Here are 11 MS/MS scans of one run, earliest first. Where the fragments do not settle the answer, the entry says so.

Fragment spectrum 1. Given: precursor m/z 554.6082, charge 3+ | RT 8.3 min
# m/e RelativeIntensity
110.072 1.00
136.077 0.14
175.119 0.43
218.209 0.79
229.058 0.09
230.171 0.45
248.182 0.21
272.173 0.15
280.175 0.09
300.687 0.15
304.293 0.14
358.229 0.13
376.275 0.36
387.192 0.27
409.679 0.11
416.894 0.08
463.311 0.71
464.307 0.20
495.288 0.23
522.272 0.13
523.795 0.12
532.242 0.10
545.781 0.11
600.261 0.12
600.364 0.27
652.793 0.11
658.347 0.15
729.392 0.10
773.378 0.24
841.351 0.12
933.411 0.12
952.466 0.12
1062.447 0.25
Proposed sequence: (tmt)-QHYN(deam)C(cam)EHSK(tmt) - 0.99
Mods: a TMT 6/10/11-plex tag on the N-terminus, deamidation on N4, carbamidomethylation on C5 and a TMT 6/10/11-plex tag on K9
Elemental formula: C65[13C]8H110N18[15N]2O22S
Share of listed intensity explained: 60%
Peak assignments: 110.072 -> imm(H) | 136.077 -> imm(Y) | 230.171 -> intact tag | 300.687 -> y3²⁺ | 358.229 -> b1 | 376.275 -> y1 | 387.192 -> b4²⁺ | 463.311 -> y2 | 495.288 -> b2 | 600.261 -> b7²⁺ | 600.364 -> y3 | 652.793 -> y8²⁺ | 658.347 -> b3 | 773.378 -> b4 | 933.411 -> b5 | 1062.447 -> b6

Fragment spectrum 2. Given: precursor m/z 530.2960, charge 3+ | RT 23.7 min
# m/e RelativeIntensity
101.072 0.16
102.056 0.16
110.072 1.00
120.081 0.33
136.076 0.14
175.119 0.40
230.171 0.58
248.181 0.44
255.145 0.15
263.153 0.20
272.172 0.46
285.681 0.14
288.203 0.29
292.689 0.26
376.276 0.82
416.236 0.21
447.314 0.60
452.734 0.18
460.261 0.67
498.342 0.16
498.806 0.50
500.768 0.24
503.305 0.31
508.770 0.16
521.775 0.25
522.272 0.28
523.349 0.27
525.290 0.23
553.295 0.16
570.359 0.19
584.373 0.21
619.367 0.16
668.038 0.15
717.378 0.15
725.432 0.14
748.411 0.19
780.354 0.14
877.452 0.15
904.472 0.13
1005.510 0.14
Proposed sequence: (tmt)-EFIEQ(deam)QHAK(tmt) - 0.95; (tmt)-EFIEQQ(deam)HAK(tmt) - 0.05
The site of the modification is ambiguous.
Mods: a TMT 6/10/11-plex tag on the N-terminus, deamidation on Q5 and a TMT 6/10/11-plex tag on K9
Elemental formula: C66[13C]8H115N15[15N]2O21
Share of listed intensity explained: 41%
Peak assignments under the best match: 101.072 -> imm(Q) | 102.056 -> imm(E) | 110.072 -> imm(H) | 120.081 -> imm(F) | 230.171 -> intact tag | 292.689 -> y3²⁺ | 376.276 -> y1 | 447.314 -> y2 | 584.373 -> y3 | 619.367 -> b3 | 748.411 -> b4 | 877.452 -> b5 | 1005.510 -> b6

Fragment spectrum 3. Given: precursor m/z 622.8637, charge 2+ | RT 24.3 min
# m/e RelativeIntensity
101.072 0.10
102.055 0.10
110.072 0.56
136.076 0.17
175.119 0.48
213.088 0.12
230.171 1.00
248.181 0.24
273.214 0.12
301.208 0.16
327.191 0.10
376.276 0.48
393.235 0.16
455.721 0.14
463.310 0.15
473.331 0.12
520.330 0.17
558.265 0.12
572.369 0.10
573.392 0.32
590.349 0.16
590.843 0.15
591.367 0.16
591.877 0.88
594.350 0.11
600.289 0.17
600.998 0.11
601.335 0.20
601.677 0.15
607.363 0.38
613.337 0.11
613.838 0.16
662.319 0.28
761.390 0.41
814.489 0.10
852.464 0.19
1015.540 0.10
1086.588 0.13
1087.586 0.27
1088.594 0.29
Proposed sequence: (tmt)-AALSIEQQR - 0.60; other - 0.40
Peak assignments: 101.072 -> imm(Q) | 102.055 -> imm(E) | 175.119 -> y1 | 230.171 -> intact tag | 273.214 -> a1 | 301.208 -> b1 | 572.369 -> b4 | 814.489 -> b6

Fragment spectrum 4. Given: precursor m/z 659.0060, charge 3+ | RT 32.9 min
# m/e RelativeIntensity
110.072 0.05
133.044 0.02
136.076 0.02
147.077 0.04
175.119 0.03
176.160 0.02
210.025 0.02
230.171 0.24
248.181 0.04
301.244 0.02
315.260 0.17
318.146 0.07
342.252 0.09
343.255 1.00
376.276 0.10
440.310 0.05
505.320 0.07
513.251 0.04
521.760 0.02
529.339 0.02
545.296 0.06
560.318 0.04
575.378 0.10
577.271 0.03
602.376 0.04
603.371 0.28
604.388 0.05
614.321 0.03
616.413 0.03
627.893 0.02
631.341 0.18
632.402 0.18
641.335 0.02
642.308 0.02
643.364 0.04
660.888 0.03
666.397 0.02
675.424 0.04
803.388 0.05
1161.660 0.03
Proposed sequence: (tmt)-WLHN(deam)EDQM(ox)AVEK(tmt) - 0.85; other - 0.15
Mods: a TMT 6/10/11-plex tag on the N-terminus, deamidation on N4, oxidation on M8 and a TMT 6/10/11-plex tag on K12
Elemental formula: C81[13C]8H137N19[15N]2O27S
Share of listed intensity explained: 20%
Peak assignments: 110.072 -> imm(H) | 230.171 -> intact tag | 376.276 -> y1 | 505.320 -> y2 | 513.251 -> b6²⁺ | 529.339 -> b2 | 577.271 -> b7²⁺ | 604.388 -> y3 | 666.397 -> b3 | 675.424 -> y4

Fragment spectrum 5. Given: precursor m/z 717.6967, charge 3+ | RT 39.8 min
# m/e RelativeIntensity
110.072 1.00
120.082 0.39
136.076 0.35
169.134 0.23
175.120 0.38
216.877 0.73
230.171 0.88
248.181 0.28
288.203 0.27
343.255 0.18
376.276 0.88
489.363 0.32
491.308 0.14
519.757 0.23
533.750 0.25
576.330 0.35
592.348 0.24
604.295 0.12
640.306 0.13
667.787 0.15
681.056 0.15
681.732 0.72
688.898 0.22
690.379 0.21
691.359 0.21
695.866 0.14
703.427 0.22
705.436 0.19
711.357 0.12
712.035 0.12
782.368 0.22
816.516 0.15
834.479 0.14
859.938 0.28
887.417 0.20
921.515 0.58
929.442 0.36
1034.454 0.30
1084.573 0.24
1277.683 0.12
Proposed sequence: (tmt)-QDMPN(deam)AM(ox)PVSELTDK(tmt) - 0.90
Mods: a TMT 6/10/11-plex tag on the N-terminus, deamidation on N5, oxidation on M7 and a TMT 6/10/11-plex tag on K15
Elemental formula: C85[13C]8H153N19[15N]2O32S2
Share of listed intensity explained: 30%
Peak assignments: 230.171 -> intact tag | 376.276 -> y1 | 491.308 -> y2 | 592.348 -> y3 | 604.295 -> b3 | 705.436 -> y4 | 834.479 -> y5 | 887.417 -> b6 | 921.515 -> y6 | 1034.454 -> b7

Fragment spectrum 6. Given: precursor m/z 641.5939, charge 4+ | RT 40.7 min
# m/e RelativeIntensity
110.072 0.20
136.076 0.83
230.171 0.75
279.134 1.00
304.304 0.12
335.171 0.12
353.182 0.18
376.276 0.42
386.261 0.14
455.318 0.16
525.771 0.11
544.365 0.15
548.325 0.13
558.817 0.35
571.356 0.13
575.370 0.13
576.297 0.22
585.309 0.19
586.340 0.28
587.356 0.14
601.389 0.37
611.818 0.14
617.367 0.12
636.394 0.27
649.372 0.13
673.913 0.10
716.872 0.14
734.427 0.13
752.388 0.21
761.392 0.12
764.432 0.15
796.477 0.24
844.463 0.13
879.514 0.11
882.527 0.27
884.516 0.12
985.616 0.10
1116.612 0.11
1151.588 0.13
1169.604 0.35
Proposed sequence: (tmt)-LSLEGDHSTPPSAYGSVK(tmt)PY - 0.90
Mods: a TMT 6/10/11-plex tag on the N-terminus and a TMT 6/10/11-plex tag on K18
Elemental formula: C110[13C]8H181N25[15N]2O36
Share of listed intensity explained: 61%
Peak assignments: 110.072 -> imm(H) | 136.076 -> imm(Y) | 230.171 -> intact tag | 279.134 -> y2 | 353.182 -> int PPSA | 455.318 -> int K(tmt)P | 525.771 -> b8-H2O²⁺ | 544.365 -> int SVK(tmt) | 576.297 -> b9-H2O²⁺ | 585.309 -> b9²⁺ | 601.389 -> int GSVK(tmt) | 636.394 -> y3 | 716.872 -> b12-H2O²⁺ | 752.388 -> b13-H2O²⁺ | 761.392 -> b13²⁺ | 844.463 -> b6 | 879.514 -> y6 | 1151.588 -> b9-H2O | 1169.604 -> b9

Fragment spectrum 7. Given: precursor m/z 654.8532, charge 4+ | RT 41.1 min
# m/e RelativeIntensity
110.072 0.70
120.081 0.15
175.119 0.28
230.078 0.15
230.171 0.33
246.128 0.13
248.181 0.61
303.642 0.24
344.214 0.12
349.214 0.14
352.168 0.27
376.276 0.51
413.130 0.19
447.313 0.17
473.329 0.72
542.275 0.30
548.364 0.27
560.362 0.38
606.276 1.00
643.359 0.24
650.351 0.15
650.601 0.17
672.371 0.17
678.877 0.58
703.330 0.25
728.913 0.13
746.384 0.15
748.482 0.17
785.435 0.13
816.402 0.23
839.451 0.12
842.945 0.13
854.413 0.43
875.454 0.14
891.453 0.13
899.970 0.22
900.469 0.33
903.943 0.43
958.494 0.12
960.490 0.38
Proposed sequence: (tmt)-HAFSPVASVESASGEVLHSPK(tmt) and a sodium ion in place of a proton (+21.982 Da), position not fixed by the fragments - 0.40; other - 0.60
Peak assignments: 110.072 -> imm(H) | 120.081 -> imm(F) | 230.171 -> intact tag | 349.214 -> y4²⁺ | 376.276 -> y1 | 473.329 -> y2 | 560.362 -> y3 | 650.351 -> p-H2O⁴⁺ | 650.601 -> p-NH3⁴⁺ | 672.371 -> b4 | 746.384 -> y12²⁺ | 854.413 -> b15²⁺ | 903.943 -> b16²⁺ | 960.490 -> b17²⁺

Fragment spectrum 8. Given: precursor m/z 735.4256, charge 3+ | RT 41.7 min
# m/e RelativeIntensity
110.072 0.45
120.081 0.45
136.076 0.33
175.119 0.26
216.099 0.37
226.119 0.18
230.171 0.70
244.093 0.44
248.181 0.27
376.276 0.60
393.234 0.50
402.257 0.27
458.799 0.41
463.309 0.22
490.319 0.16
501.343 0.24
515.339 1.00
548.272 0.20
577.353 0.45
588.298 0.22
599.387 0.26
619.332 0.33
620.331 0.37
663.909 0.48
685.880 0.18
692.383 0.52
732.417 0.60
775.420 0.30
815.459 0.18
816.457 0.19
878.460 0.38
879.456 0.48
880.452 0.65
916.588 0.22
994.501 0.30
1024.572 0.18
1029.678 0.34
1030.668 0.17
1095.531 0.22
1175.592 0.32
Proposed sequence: (tmt)-K(tmt)SELLPAEWN(deam)SNK(tmt) - 0.99
Mods: a TMT 6/10/11-plex tag on the N-terminus, a TMT 6/10/11-plex tag on K1, deamidation on N10 and a TMT 6/10/11-plex tag on K13
Elemental formula: C91[13C]12H165N20[15N]3O29
Share of listed intensity explained: 44%
Peak assignments: 230.171 -> intact tag | 376.276 -> y1 | 402.257 -> b3²⁺ | 458.799 -> b4²⁺ | 490.319 -> y2 | 515.339 -> b5²⁺ | 577.353 -> y3 | 588.298 -> y8²⁺ | 599.387 -> b7²⁺ | 663.909 -> b8²⁺ | 692.383 -> y4 | 878.460 -> y5 | 916.588 -> b4 | 1029.678 -> b5 | 1175.592 -> y8

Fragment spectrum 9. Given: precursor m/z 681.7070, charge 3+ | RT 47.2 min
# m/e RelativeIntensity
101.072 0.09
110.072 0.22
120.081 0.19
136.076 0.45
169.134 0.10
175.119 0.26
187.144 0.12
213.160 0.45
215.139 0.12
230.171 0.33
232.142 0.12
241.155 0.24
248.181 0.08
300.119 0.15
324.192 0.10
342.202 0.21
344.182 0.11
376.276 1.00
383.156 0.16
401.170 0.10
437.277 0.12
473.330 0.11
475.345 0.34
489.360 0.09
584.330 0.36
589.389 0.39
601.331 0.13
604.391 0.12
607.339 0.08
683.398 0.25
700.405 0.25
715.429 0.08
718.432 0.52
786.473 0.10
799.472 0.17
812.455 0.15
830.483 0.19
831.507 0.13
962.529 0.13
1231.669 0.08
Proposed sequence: (tmt)-WANVVYYSPEEVK(tmt) selected as M+1 - 0.99
Mods: a TMT 6/10/11-plex tag on the N-terminus and a TMT 6/10/11-plex tag on K13
Elemental formula: C91[13C]8H146N18[15N]2O26
Share of listed intensity explained: 37%
Peak assignments: 136.076 -> imm(Y) | 230.171 -> intact tag | 376.276 -> y1 | 475.345 -> y2 | 601.331 -> b3 | 604.391 -> y3 | 700.405 -> b4 | 799.472 -> b5 | 830.483 -> y5 | 962.529 -> b6

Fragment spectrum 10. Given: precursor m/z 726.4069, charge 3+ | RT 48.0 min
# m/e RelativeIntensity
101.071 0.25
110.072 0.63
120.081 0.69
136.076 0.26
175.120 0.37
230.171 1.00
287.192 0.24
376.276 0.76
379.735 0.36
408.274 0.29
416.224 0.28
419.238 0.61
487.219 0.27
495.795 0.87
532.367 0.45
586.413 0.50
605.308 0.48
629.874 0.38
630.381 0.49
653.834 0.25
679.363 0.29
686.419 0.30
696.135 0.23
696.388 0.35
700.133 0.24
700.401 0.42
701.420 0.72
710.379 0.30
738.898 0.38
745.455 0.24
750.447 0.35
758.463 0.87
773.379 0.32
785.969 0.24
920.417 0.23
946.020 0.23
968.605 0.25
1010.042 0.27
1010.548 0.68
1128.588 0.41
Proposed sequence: (tmt)-GPVFAPPYEPLPEGVK(tmt) with a sodium ion in place of a proton (+21.982 Da); the site is not settled - 0.40; other - 0.60
Peak assignments: 120.081 -> imm(F) | 136.076 -> imm(Y) | 230.171 -> intact tag | 287.192 -> b1 | 376.276 -> y1 | 379.735 -> y5²⁺ | 532.367 -> y3 | 630.381 -> b4 | 701.420 -> b5 | 738.898 -> y11²⁺ | 758.463 -> y5 | 946.020 -> y15²⁺ | 968.605 -> y7

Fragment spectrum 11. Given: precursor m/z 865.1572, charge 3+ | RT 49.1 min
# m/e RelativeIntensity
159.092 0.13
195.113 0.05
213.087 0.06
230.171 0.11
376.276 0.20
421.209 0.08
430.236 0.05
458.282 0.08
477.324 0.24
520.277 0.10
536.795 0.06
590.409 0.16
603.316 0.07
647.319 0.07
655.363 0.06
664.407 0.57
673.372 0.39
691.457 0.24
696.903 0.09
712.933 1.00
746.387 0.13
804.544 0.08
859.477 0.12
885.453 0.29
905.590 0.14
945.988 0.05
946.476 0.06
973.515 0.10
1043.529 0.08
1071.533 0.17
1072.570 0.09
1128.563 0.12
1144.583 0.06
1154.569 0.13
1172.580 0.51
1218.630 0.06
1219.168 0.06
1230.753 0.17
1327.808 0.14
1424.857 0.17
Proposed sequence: (tmt)-DSLQDLWVTVTMRDLTLK(tmt) selected as M+1 - 0.55; (tmt)-ISRMTQGDLVVSMDQLLTK(tmt) - 0.15; other - 0.30
Another sequence also explains some of the peaks.
Peak assignments under the best match: 159.092 -> imm(W) | 230.171 -> intact tag | 376.276 -> y1 | 590.409 -> y3 | 655.363 -> b4-H2O | 673.372 -> b4 | 1043.529 -> b16-H2O²⁺

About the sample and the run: Material from Rattus norvegicus was analysed. Recorded for this sample: material: adenohypophysis; multiplexed conditions: negative control and GnRH (gonadorelin) treated. Enzymatic digestion was performed using trypsin. Acquired on Q Exactive HF with HCD.